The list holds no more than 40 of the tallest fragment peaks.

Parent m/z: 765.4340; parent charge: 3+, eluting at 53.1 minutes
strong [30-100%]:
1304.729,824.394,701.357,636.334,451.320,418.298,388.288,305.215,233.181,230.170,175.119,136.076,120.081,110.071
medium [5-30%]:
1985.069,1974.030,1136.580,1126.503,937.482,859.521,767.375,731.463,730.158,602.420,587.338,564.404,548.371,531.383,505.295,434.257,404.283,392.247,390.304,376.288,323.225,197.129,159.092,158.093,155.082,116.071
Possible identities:
1. [TMTpro]-LLAEAGMPSPEWTK[TMTpro]R (0.99)
Theoretical neutral mass: 2293.2750 Da
Error: +2.3 ppm
Matched intensity: 30%
Backbone bonds with an ion: 7 of 14
From protein: Pseudouridylate synthase TRUB1 (TRUB1, Q8WWH5)
Protein positions: 93-107
Order not shown by the fragments: A5-G6, P8-K14
Ion assignments: 158.093 y_1-NH3 | 159.092 immonium W | 175.119 y_1 | 305.215 intact tag | 390.304 a_1 | 418.298 b_1 | 531.383 b_2 | 602.420 b_3 | 731.463 b_4 | 859.521 b_6 | 1304.729 y_8

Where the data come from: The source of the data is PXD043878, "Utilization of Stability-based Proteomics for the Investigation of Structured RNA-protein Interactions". The sample under study is from Homo sapiens. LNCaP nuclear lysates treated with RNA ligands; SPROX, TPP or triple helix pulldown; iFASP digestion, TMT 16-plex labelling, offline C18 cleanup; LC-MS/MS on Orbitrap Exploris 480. Experimental condition: strain: LNCaP; material: nuclear lysate. The digesting enzyme was trypsin. Instrument: Orbitrap Exploris 480; fragmentation: HCD.